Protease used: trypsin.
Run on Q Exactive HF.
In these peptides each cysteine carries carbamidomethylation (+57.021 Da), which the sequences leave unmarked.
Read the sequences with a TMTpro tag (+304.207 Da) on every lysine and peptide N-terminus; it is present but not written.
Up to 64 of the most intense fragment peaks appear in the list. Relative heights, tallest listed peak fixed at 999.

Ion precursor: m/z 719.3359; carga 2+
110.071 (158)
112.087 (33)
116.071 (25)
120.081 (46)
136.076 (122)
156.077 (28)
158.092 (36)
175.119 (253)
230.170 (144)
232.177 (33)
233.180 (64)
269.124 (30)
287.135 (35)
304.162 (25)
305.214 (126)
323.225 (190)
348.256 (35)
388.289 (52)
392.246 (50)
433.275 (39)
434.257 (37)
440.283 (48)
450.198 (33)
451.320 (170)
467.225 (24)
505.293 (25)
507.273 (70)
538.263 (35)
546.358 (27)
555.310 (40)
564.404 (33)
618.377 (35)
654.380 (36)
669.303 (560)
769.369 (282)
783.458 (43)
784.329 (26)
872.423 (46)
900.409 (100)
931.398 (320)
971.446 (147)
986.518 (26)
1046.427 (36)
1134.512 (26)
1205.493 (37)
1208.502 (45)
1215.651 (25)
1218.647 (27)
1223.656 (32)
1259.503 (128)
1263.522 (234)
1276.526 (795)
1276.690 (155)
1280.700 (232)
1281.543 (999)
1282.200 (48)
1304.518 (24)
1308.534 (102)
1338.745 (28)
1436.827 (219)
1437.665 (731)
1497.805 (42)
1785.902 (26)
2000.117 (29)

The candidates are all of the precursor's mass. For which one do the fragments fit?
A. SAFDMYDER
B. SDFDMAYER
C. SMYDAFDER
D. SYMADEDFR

Option B, SDFDMAYER. Matched fragment ions of the b and y series: 5 for A, 14 for B, 6 for C and 5 for D.

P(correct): 99%
Assignments:
- y1+ +R, 175.119
- y2+ +E, 304.162
- y3+ +Y, 467.225
- y4+ +A, 538.263
- y5+ +M, 669.303
- y6+ +D, 784.329
- y7+ +F, 931.398
- y8+ +D, 1046.427
- b1+ +S, 392.246
- b2+ +D, 507.273
- b4+ +FD, 769.369
- b5+ +M, 900.409
- b6+ +A, 971.446
- b7+ +Y, 1134.512
- y1-NH3+, 158.092
- y2-NH3+, 287.135
- y3-NH3+, 450.198
- precursor+, 1437.665
- immonium R-NH3, 112.087
- immonium F, 120.081
- immonium Y, 136.076
- whole tag, 305.214